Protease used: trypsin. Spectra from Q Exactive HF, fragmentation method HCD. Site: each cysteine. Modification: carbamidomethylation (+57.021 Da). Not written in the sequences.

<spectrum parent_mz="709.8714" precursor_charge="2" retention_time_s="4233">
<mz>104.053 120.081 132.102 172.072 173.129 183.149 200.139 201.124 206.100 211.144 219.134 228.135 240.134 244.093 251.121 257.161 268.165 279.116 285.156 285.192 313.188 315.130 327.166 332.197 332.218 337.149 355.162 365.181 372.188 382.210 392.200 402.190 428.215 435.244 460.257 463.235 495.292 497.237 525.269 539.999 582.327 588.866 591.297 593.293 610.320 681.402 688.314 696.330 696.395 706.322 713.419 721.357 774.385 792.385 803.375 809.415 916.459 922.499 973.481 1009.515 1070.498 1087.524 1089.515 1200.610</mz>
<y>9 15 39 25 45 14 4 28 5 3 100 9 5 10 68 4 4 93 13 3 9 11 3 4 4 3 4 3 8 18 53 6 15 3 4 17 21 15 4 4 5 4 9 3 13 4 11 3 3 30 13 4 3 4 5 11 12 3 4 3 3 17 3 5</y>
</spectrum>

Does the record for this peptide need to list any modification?
No modification to report.

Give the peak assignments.
y1 +I at 132.102, y2 +S at 219.134, y3 +L at 332.218, y7 at 713.419, b2 +MF at 279.116, b3 +L at 392.200, b4 +A at 463.235, b5 +Q at 591.297, b6 +D at 706.322, b7 +P at 803.375, b8 +I at 916.459, b9 +G at 973.481, b10 +N at 1087.524, b11 +L at 1200.610, y2-H2O at 201.124, y7-NH3 at 696.395, b6-H2O at 688.314, b10-NH3 at 1070.498, a2 at 251.121, a4 at 435.244, int(GN) at 172.072, int(PI-CO) at 183.149, int(NL-CO) at 200.139, int(PI) at 211.144, int(NL) at 228.135, int(QD) at 244.093, int(PIG) at 268.165, int(IGN) at 285.156, int(LAQ) at 313.188, int(AQD) at 315.130, int(FLA) at 332.197, int(GNLS) at 372.188, int(PIGN) at 382.210, int(LAQD) at 428.215, int(FLAQ) at 460.257, int(PIGNL) at 495.292, int(PIGNLS) at 582.327, immonium M at 104.053, immonium F at 120.081

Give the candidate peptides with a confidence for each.
MFLAQDPIGNLSI (99%)

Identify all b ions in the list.
b2, b3, b4, b5, b6, b7, b8, b9, b10 and b11.

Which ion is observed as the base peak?
m/z: 219.134 | Ion: y2 | Description: the last 2 residues (SI), charge 1+

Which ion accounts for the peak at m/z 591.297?
At m/z 591.297: b5, corresponding to the first 5 residues (MFLAQ), charge 1+.